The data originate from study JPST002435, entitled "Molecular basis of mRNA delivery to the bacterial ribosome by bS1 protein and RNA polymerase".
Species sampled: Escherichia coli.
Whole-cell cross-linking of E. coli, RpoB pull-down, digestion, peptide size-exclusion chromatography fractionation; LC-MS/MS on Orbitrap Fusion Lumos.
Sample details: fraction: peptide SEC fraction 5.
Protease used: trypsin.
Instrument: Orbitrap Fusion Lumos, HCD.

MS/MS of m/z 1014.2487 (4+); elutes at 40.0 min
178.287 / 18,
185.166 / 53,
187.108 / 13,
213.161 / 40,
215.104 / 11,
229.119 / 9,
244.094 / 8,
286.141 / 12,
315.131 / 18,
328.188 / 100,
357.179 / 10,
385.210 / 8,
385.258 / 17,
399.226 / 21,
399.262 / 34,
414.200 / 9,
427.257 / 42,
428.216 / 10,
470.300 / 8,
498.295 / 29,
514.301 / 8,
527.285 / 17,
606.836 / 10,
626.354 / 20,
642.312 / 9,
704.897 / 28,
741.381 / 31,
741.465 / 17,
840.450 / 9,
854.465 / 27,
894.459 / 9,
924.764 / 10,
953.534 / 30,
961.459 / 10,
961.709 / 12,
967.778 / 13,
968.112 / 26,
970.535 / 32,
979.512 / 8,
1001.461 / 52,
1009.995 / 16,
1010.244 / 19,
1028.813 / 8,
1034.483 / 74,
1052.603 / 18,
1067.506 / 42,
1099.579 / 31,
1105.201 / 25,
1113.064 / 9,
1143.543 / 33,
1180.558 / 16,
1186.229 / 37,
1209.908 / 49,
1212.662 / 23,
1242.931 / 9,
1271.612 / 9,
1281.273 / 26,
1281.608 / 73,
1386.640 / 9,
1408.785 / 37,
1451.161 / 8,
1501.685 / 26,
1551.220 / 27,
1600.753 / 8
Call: LVDVAQDLVVTEDDC[Carbamidomethyl]GTHEGIMM[Oxidation]TPVIEGGDVKEPLR (possible, 55%) or LVDVAQDLVVTEDDC[Carbamidomethyl]GTHEGIM[Oxidation]MTPVIEGGDVKEPLR (possible, 45%)
Protein's organism: Escherichia coli
Measured neutral mass: 4052.966 Da
Fragment ions, taking the likeliest candidate:
- 185.166: a(2)
- 187.108: VD-CO internal
- 213.161: b(2)
- 215.104: VD internal
- 229.119: DL internal
- 244.094: QD internal
- 286.141: DVA internal
- 315.131: AQD internal
- 328.188: b(3)
- 357.179: QDL internal
- 385.210: VDVA internal
- 385.258: y(3)
- 399.226: VIEG internal
- 399.262: a(4)
- 414.200: DVAQ internal
- 427.257: b(4)
- 428.216: AQDL internal
- 470.300: a(5)
- 498.295: b(5)
- 514.301: y(4)
- 606.836: y(11)²⁺
- 626.354: b(6)
- 704.897: y(13)²⁺
- 741.381: b(7)
- 741.465: y(6)
- 854.465: b(8)
- 894.459: y(16)²⁺
- 924.764: y(25)³⁺
- 953.534: b(9)
- 967.778: y(26)³⁺
- 968.112: y(26)³⁺+i
- 970.535: y(9)
- 979.512: y(18)²⁺
- 1001.461: y(27)³⁺
- 1009.995: p-NH3⁴⁺
- 1010.244: p-NH3⁴⁺+i
- 1034.483: y(28)³⁺
- 1052.603: b(10)
- 1067.506: y(29)³⁺
- 1099.579: y(10)
- 1105.201: y(30)³⁺
- 1143.543: y(31)³⁺
- 1186.229: y(32)³⁺
- 1209.908: y(33)³⁺
- 1212.662: y(11)
- 1242.931: y(34)³⁺
- 1271.612: y(23)²⁺
- 1281.273: y(35)³⁺
- 1281.608: y(35)³⁺+i
- 1386.640: y(25)²⁺
- 1408.785: y(13)
- 1451.161: y(26)²⁺
- 1501.685: y(27)²⁺
- 1551.220: y(28)²⁺
- 1600.753: y(29)²⁺